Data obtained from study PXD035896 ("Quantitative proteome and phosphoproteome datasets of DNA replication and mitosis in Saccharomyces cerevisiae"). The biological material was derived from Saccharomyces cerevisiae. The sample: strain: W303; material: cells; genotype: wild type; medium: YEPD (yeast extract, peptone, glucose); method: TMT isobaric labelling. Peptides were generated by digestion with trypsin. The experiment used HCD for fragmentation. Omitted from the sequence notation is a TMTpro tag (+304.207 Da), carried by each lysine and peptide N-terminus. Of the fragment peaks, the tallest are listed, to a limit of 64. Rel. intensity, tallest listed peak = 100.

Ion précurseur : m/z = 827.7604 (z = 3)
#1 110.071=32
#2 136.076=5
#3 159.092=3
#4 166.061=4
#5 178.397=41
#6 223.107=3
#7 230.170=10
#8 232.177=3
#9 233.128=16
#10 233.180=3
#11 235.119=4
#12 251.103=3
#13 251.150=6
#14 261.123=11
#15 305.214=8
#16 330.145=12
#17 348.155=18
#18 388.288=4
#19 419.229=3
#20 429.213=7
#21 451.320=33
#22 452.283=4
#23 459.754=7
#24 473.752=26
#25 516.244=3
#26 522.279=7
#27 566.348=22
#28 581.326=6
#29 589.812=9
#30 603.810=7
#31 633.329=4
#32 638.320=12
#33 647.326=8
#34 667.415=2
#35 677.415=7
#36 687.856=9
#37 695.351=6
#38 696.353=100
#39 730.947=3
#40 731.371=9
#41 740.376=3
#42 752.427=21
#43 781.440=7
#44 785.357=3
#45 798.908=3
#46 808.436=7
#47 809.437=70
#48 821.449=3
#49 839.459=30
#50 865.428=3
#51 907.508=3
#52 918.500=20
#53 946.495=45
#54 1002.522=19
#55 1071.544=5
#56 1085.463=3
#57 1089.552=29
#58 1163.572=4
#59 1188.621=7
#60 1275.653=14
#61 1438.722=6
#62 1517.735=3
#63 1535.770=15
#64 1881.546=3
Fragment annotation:
110.071,immonium H
136.076,immonium Y
159.092,immonium W
223.107,internal YS-CO
233.128,internal PY-CO
235.119,internal HP
251.103,internal YS
251.150,internal IH
261.123,internal PY
305.214,whole tag
330.145,internal PYS-H2O
348.155,internal PYS
451.320,y1
452.283,b1
473.752,b5 2+
522.279,b6 2+
566.348,y2
581.326,b2
603.810,b7 2+
647.326,b8 2+
687.856,b9-H2O 2+
696.353,b3
731.371,b10-H2O 2+
740.376,b10 2+
752.427,y3
781.440,a4
809.437,b4
821.449,y4-H2O
839.459,y4
865.428,b12 2+
918.500,a5
946.495,b5
1002.522,y5
1071.544,y6-H2O
1089.552,y6
1188.621,y7
1275.653,y8
1438.722,y9
1535.770,y10
Best match: FEDIHPYSVSYSWDK, probability 99%
Monoisotopic mass: 2480.2509 Da
Precursor mass error: +3.4 ppm
Share of listed intensity explained: 81%
Bond coverage: 14 of 14
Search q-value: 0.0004
Protein match: Heat shock protein homolog SSE1 (SSE1, P32589)
Position in protein: 394-408
Taxon: Saccharomyces cerevisiae
Precursor neutral mass: 2480.259 Da
Residues the ladder does not order: none